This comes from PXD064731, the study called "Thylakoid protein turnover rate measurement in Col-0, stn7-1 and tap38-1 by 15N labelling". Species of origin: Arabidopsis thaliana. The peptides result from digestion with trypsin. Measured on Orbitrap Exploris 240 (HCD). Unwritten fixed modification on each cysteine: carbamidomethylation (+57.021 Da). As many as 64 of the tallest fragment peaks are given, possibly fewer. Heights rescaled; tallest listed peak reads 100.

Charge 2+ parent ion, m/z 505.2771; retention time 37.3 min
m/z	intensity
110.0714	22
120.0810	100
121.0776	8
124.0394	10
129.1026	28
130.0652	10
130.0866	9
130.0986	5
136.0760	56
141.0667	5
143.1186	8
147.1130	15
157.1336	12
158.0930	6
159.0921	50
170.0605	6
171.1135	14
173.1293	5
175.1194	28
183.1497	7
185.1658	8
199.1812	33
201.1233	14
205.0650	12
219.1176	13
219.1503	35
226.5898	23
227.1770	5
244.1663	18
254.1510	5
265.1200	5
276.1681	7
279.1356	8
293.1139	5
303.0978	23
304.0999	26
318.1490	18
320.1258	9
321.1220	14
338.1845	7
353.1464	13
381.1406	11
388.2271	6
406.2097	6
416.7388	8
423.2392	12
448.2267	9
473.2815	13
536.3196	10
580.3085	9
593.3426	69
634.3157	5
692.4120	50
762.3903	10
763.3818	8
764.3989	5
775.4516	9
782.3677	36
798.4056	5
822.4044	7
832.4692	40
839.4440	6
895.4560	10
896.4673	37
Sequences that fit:
* IGM[+15.9949]VGLFTR (99%)
Mods: oxidation on M3 | Chemical formula: C45H76N12O12S | Explained intensity: 40% | Bonds covered: 8 of 8 | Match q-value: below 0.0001 | Protein match: Mitochondrial phosphate carrier protein 3, mitochondrial (MPT3, Q9FMU6) | Organism: Arabidopsis thaliana | Neutral mass: 1008.540 Da
Fragment annotation:
F immonium: 120.0810
a2: 143.1186
y1-NH3: 158.0930
b2: 171.1135
y1: 175.1194
b3-CH4SO: 254.1510
y2: 276.1681
b3: 318.1490
y3-NH3: 406.2097
y3: 423.2392
parent-CH4SO++: 473.2815
y4: 536.3196
y5: 593.3426
y6: 692.4120
y7-CH4SO: 775.4516
y8-CH4SO: 832.4692
y7: 839.4440
y8: 896.4673